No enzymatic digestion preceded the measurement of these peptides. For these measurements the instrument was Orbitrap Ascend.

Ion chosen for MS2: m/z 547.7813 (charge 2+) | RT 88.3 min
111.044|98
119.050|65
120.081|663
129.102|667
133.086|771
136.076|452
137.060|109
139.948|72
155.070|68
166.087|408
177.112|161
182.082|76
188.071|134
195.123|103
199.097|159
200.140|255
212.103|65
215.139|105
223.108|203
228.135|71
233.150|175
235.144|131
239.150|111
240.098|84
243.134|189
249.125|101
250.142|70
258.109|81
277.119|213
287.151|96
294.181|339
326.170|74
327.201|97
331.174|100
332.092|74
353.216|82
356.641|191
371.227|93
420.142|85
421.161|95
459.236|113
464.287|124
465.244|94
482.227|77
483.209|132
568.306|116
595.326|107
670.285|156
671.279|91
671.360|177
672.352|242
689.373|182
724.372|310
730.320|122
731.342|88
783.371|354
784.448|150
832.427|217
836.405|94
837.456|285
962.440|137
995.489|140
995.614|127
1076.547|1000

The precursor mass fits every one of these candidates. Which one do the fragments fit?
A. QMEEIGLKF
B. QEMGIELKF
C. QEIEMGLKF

Candidate C.

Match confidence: 0.99
Assignments: 120.081 -> immonium F | 166.087 -> y1 | 783.371 -> b7-H2O | 294.181 -> y2 | 724.372 -> y6 | 837.456 -> y7 | 670.285 -> b6-H2O | 483.209 -> b4-NH3 | 464.287 -> y4 | 595.326 -> y5 | 465.244 -> b8++ | 671.279 -> b6-NH3 | 240.098 -> b2-H2O | 258.109 -> b2 | 482.227 -> b4-H2O